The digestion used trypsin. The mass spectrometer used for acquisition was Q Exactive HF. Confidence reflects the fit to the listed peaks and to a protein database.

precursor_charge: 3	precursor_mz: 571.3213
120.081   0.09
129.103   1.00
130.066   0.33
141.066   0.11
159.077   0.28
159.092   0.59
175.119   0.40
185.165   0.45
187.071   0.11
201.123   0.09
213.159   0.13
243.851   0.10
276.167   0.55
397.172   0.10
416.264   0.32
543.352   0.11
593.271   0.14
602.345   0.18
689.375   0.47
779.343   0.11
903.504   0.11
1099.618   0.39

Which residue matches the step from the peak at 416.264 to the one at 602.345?
That is a gap of 186.081, so it matches tryptophan (W) (residue mass 186.079).

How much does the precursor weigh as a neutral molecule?
Using (m/z − 1.00728) × 3, the mass is 1710.942 Da.

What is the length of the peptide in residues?
The peptide is 15 residues long.

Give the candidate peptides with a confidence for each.
DAINAKPVTLSWLQR
Confidence in the match: high
Other candidates: nothing close

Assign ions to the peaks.
immonium W at 159.092, y5 at 689.375, y1 at 175.119, y9 at 1099.618, y3 at 416.264, a2 at 159.077, y4 at 602.345, y7 at 903.504, b2 at 187.071, b4-NH3 at 397.172, internal VT at 201.123

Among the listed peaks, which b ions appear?
b2.

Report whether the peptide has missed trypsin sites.
The peptide contains none.